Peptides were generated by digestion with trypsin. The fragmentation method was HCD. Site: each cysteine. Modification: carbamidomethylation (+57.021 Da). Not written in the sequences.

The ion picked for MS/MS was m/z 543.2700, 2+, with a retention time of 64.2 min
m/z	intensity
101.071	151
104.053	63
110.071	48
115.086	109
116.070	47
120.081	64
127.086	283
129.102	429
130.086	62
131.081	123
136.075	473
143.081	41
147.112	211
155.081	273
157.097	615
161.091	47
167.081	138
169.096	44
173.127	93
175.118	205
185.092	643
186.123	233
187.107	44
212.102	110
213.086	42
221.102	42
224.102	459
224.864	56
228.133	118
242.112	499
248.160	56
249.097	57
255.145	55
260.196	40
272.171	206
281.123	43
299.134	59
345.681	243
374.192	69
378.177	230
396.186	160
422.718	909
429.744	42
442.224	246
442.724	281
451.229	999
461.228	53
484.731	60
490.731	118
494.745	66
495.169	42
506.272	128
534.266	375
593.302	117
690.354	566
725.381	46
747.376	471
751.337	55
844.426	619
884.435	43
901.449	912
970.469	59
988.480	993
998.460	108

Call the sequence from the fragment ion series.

The 2+ precursor ion, m/z 543.2700, has neutral mass 1084.525 Da.

y-ion series, C-terminus onward, starting at 19.018 (water plus a proton):
y1 175.118: +156.100 = R
y2 272.171: +97.053 = P
y4 506.272: +234.101 = perhaps A + Y, or F + S, or H + P (order unknown)
y5 593.302: +87.030 = S
y6 690.354: +97.052 = P
y7 747.376: +57.022 = G
y8 844.426: +97.050 = P
y9 901.449: +57.023 = G
y10 988.480: +87.031 = S
MH+ minus the last y ion: 97.05 = P

Stepping through the b ions from the N-terminus, beginning from a proton (1.007):
b2 185.092: +184.085 = perhaps P + S (order unknown)
b3 242.112: +57.020 = G
b5 396.186: +154.074 = perhaps G + P (order unknown)

That gives PSGPGPS<gap 234.101>PR; these steps do not settle the rest.

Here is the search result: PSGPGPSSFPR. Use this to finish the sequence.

The gap of 234.101 is SF, calculated 234.100.
The whole peptide comes to 1084.530 Da, against 1084.525 measured.

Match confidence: high, 99%
Marked peaks: 175.118 [y1], 272.171 [y2], 506.272 [y4], 593.302 [y5], 690.354 [y6], 345.681 [y6(2+)], 747.376 [y7], 374.192 [y7(2+)], 844.426 [y8], 422.718 [y8(2+)], 901.449 [y9], 451.229 [y9(2+)], 988.480 [y10], 494.745 [y10(2+)], 185.092 [b2], 242.112 [b3], 396.186 [b5], 255.145 [y2-NH3], 442.224 [y9-H2O(2+)], 970.469 [y10-H2O], 167.081 [b2-H2O], 224.102 [b3-H2O], 378.177 [b5-H2O], 157.097 [a2], 534.266 [p-H2O(2+)], 127.086 [int GP-CO], 155.081 [int GP], 212.102 [int GPG], 299.134 [int SGPG], 120.081 [immonium F]